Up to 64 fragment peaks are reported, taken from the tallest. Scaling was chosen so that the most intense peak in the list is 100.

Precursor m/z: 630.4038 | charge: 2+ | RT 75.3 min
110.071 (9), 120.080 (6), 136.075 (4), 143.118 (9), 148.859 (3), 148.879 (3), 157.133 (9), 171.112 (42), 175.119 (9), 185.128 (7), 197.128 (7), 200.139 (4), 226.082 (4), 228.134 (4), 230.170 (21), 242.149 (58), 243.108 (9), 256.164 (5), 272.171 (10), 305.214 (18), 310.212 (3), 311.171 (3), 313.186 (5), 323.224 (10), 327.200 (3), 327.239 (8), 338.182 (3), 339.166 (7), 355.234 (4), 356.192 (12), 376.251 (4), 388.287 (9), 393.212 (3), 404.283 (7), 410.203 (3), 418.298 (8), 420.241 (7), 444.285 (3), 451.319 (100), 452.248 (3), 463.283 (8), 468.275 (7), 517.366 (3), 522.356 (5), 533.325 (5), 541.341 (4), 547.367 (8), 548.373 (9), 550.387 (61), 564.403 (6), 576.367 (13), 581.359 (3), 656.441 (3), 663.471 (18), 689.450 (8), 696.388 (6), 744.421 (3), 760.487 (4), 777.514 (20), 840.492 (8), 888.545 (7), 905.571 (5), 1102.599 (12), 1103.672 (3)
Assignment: VAALQNLVK[+304.2071] (99%)
Modified residues: a TMTpro tag on K9
Chemical formula: C51[13C]7H103N13[15N]2O15
Precursor error: -0.2 ppm
Backbone bonds with an ion: 7 of 8
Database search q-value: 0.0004
Protein match: Importin subunit beta-1 (Kpnb1, P70168)
Location: 235-243
Protein's organism: Mus musculus
Measured neutral mass: 1258.793 Da
Stretches of unproven order: V1-A2
Labelled peaks:
110.071 9 unknown
120.080 6 unknown
136.075 4 unknown
143.118 9 a2
148.859 3 unknown
148.879 3 unknown
157.133 9 internal-AL-CO
171.112 42 b2
175.119 9 unknown
185.128 7 internal-AL
197.128 7 unknown
200.139 4 internal-NL-CO
226.082 4 unknown
228.134 4 internal-NL
230.170 21 unknown
242.149 58 b3
243.108 9 internal-QN
256.164 5 internal-AAL
272.171 10 unknown
305.214 18 intact tag
310.212 3 unknown
311.171 3 unknown
313.186 5 internal-ALQ
323.224 10 unknown
327.200 3 internal-NLV
327.239 8 a4
338.182 3 unknown
339.166 7 unknown
355.234 4 b4
356.192 12 internal-LQN
376.251 4 unknown
388.287 9 unknown
393.212 3 unknown
404.283 7 unknown
410.203 3 unknown
418.298 8 unknown
420.241 7 unknown
444.285 3 unknown
451.319 100 y1
452.248 3 unknown
463.283 8 unknown
468.275 7 unknown
517.366 3 unknown
522.356 5 unknown
533.325 5 unknown
541.341 4 unknown
547.367 8 unknown
548.373 9 unknown
550.387 61 y2
564.403 6 unknown
576.367 13 unknown
581.359 3 unknown
656.441 3 unknown
663.471 18 y3
689.450 8 unknown
696.388 6 unknown
744.421 3 unknown
760.487 4 y4-NH3
777.514 20 y4
840.492 8 unknown
888.545 7 y5-NH3
905.571 5 y5
1102.599 12 unknown
1103.672 3 unknown

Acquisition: Sample from Mus musculus. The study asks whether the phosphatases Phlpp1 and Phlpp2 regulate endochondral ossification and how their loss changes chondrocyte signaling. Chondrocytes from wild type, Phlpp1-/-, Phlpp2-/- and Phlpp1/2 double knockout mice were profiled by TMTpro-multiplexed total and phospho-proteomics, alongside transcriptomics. Recorded for this sample: material: chondrocytes; extract: total protein (unenriched); fraction: 10. For digestion, trypsin was used. The peptides were measured on Orbitrap Fusion Lumos.